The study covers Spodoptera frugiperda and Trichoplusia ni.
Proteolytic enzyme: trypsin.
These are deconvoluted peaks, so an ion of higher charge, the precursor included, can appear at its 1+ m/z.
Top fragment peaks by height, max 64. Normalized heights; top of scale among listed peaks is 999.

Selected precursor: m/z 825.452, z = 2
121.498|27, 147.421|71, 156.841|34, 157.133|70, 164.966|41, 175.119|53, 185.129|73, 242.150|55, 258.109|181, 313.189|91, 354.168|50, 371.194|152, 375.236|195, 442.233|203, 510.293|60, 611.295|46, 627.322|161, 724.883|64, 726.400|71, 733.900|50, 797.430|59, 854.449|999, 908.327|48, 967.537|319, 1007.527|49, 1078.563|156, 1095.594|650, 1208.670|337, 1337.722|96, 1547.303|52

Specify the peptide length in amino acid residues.
Peptide length = 15 residues.

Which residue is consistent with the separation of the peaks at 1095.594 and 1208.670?
That is a gap of 113.076, so it matches leucine or isoleucine (L/I) (residue mass 113.084).

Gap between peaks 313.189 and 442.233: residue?
The gap amounts to 129.044; the matching residue is glutamate (E) at residue mass 129.043.

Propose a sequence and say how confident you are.
ALQELQLGAVHDSIR
Chance of being right: 99%

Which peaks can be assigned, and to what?
854.449 is y(8) | 1095.594 is y(10) | 1208.670 is y(11) | 967.537 is y(9) | 442.233 is b(4) | 375.236 is y(3) | 258.109 is internal-QE | 627.322 is y(5) | 1078.563 is y(10)-NH3 | 371.194 is internal-LQE | 1337.722 is y(12) | 313.189 is b(3) | 185.129 is b(2) | 726.400 is y(6) | 157.133 is a(2) | 724.883 is y(13)-NH3^2 | 797.430 is y(7) | 242.150 is internal-LQ | 175.119 is y(1)